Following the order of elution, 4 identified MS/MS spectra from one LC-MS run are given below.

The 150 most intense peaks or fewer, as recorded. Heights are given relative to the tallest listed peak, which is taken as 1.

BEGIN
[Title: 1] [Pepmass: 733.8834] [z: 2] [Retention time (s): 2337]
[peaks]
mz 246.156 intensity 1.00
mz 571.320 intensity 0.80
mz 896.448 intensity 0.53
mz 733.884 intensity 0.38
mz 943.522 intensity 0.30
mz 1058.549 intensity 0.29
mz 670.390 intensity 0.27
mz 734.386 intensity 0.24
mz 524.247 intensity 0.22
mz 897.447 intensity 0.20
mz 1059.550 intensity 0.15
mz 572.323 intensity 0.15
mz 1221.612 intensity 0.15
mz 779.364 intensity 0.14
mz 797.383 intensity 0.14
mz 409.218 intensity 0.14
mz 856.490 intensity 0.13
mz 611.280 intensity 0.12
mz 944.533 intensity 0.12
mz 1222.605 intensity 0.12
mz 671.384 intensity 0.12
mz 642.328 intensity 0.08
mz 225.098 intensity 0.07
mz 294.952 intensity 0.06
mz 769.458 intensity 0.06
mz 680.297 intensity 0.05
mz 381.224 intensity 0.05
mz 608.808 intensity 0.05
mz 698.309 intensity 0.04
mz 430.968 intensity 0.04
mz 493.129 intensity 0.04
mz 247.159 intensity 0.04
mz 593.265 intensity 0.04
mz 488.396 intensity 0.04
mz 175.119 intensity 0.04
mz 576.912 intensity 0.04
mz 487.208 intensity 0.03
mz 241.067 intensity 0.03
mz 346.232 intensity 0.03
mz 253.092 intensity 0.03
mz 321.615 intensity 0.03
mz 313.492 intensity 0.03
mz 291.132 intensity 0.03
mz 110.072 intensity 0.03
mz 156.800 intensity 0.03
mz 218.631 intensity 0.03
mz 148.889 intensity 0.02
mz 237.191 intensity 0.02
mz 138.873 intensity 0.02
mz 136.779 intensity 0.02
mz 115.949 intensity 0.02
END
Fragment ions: y1 (175.119) | y2 (246.156) | y5 (571.320) | y6 (670.390) | y7 (769.458) | y8 (856.490) | y9 (943.522) | y10 (1058.549) | b4 (409.218) | b5 (524.247) | b6 (611.280) | b7 (698.309) | b8 (797.383) | b9 (896.448) | b12 (1221.612) | b6-H2O (593.265) | b7-H2O (680.297) | b8-H2O (779.364) | a4 (381.224) | p++ (733.884) | int SH (225.098) | int HD (253.092) | imm. H (110.072) | y2 13C (247.159) | y5 13C (572.323) | p++ 13C (734.386) | b9 13C (897.447) | y9 13C (944.533) | y10 13C (1059.550)
Sequences that fit:
- LASHDSSVVPLDAR [almost certain, 99%]

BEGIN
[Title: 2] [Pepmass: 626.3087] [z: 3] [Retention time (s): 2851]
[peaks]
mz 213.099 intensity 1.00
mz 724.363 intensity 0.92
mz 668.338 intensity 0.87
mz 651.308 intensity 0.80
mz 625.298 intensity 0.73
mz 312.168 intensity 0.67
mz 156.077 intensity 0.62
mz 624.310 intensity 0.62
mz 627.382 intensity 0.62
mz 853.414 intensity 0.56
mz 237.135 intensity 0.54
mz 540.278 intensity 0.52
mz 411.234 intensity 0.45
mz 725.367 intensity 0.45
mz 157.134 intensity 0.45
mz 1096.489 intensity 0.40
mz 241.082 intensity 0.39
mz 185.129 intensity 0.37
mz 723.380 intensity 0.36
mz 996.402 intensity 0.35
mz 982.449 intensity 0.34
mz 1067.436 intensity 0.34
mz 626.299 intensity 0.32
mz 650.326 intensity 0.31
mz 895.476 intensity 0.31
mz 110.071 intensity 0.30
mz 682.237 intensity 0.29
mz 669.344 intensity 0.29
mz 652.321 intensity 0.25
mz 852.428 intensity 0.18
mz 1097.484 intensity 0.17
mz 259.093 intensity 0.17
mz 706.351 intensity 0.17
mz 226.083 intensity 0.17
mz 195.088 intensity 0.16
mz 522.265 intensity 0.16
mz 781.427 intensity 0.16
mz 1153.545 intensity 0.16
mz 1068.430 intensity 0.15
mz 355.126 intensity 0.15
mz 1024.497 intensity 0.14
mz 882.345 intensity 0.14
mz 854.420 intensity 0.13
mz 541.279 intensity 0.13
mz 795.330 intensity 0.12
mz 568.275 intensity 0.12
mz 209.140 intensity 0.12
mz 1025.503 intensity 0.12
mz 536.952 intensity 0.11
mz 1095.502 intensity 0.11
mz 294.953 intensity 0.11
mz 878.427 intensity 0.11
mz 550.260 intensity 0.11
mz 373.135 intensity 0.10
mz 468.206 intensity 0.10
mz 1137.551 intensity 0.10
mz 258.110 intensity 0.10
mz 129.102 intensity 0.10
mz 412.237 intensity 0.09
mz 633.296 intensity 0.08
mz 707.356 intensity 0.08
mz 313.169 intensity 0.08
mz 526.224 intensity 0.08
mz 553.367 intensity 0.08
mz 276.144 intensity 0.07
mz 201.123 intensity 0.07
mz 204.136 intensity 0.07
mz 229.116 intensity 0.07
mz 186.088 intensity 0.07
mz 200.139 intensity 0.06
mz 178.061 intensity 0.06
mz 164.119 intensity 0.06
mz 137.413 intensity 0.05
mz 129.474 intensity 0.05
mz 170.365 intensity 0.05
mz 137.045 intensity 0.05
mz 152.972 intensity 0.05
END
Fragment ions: y1 (156.077) | y2 (213.099) | y3 (312.168) | y4 (411.234) | y5 (540.278) | y6 (668.338) | y7 (781.427) | y9 (1024.497) | y10 (1153.545) | b2 (237.135) | b5 (568.275) | b7 (724.363) | b8 (853.414) | b9 (982.449) | b10 (1096.489) | y2-H2O (195.088) | y5-H2O (522.265) | y6-H2O (650.326) | y6-NH3 (651.308) | b5-H2O (550.260) | b7-H2O (706.351) | a2 (209.140) | int VT (201.123) | int EE-H2O (241.082) | int QE (258.110) | int EE (259.093) | int EEN-H2O (355.126) | int EEN (373.135) | imm. H (110.071) | y3 13C (313.169) | y4 13C (412.237) | y5 13C (541.279) | y6 13C (669.344) | b7-H2O 13C (707.356) | b7 13C (725.367) | b8 13C (854.420) | y9 13C (1025.503) | b10 13C (1097.484)
Sequences that fit:
- HVTTQ(+0.98)GVEENIQEVVGH [almost certain, 98%]

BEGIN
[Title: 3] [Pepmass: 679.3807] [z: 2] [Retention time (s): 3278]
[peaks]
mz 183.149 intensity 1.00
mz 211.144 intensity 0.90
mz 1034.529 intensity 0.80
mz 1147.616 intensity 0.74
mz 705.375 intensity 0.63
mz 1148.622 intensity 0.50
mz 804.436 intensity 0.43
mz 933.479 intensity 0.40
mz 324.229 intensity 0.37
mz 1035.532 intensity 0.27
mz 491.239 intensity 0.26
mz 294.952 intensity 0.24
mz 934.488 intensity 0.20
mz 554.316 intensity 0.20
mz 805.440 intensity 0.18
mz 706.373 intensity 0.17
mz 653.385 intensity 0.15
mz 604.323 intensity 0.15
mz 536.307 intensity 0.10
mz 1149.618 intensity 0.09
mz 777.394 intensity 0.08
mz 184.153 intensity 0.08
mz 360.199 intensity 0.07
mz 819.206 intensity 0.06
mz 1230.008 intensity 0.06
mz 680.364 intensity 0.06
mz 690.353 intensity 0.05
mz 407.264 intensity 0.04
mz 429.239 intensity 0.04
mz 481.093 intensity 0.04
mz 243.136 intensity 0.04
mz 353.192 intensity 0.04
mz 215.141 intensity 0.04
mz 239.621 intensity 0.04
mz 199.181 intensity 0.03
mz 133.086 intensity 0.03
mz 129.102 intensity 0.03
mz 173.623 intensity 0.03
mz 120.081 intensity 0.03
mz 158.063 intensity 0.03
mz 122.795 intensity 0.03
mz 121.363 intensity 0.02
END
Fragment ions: y3 (360.199) | y4 (491.239) | y5 (604.323) | y6 (705.375) | y6++ (353.192) | y7 (804.436) | y8 (933.479) | y9 (1034.529) | y10 (1147.616) | b2 (211.144) | b3 (324.229) | b5 (554.316) | b6 (653.385) | b4-H2O (407.264) | b5-H2O (536.307) | a2 (183.149) | int LT (215.141) | a2 13C (184.153) | y6 13C (706.373) | y7 13C (805.440) | y8 13C (934.488) | y9 13C (1035.532) | y10 13C (1148.622) | y10 13C2 (1149.618)
Sequences that fit:
- PILTEVTLMNAR [almost certain, 99%]

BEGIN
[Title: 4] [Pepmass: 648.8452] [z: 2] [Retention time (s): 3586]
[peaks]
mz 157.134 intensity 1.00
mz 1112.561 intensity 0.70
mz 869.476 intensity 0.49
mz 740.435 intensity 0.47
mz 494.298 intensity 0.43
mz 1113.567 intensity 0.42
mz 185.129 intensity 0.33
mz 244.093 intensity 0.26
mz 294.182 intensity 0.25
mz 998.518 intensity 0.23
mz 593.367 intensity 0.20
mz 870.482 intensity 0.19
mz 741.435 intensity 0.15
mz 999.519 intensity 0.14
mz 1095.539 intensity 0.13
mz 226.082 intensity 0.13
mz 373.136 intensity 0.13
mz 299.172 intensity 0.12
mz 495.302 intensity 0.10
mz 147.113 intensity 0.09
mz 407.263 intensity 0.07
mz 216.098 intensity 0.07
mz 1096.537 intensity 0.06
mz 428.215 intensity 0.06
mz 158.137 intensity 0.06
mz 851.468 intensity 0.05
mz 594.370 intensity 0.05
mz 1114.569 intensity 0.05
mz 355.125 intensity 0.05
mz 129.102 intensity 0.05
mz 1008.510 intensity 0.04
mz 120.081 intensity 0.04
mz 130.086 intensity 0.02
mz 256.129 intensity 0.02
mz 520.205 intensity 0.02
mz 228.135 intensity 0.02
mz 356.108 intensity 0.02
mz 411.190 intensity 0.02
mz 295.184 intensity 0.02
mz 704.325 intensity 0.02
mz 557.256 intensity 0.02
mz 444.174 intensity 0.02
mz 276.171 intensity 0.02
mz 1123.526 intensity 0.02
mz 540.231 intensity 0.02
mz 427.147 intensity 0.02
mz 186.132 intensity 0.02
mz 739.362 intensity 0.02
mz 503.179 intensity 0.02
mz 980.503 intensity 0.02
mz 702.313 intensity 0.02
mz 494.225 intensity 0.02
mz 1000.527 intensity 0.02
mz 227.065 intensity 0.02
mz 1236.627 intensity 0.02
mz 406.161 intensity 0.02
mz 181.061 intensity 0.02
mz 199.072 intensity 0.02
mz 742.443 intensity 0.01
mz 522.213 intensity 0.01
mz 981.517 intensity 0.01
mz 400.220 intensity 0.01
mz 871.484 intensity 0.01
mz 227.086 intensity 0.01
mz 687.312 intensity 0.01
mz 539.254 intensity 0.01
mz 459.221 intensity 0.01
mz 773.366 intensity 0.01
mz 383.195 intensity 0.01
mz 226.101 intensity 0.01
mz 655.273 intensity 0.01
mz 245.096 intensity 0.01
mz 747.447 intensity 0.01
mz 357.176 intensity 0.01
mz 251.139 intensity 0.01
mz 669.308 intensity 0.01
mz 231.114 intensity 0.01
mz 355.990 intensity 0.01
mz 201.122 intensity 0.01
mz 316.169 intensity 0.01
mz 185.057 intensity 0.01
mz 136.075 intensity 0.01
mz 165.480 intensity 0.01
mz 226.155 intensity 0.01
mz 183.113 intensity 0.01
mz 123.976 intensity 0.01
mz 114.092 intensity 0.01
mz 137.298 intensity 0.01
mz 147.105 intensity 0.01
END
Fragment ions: y1 (147.113) | y2 (294.182) | y3 (407.263) | y4 (494.298) | y5 (593.367) | y6 (740.435) | y7 (869.476) | y8 (998.518) | y9 (1112.561) | b2 (185.129) | b3 (299.172) | b4 (428.215) | b5 (557.256) | b6 (704.325) | y1-H2O (129.102) | y1-NH3 (130.086) | y2-H2O (276.171) | y7-H2O (851.468) | y8-H2O (980.503) | y9-NH3 (1095.539) | b4-NH3 (411.190) | b5-NH3 (540.231) | a2 (157.134) | a4 (400.220) | int SI-H2O (183.113) | int SI (201.122) | int NE-CO (216.098) | int NE-H2O (226.082) | int IN (228.135) | int NE (244.093) | int NEE-H2O (355.125) | int INE (357.176) | int NEE (373.136) | int EEF (406.161) | int NEEF (520.205) | imm. F (120.081) | a2 13C (158.137) | b2 13C (186.132) | int NE 13C (245.096) | y2 13C (295.184) | y4 13C (495.302) | y5 13C (594.370) | y6 13C (741.435) | y6 13C2 (742.443) | y7 13C (870.482) | y7 13C2 (871.484) | y8 13C (999.519) | y8 13C2 (1000.527) | y9-NH3 13C (1096.537) | y9 13C (1113.567) | y9 13C2 (1114.569)
Sequences that fit:
- AINEEFVSIFK [almost certain, 99%]

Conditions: The specimen is from Homo sapiens. Peptides were fragmented with HCD.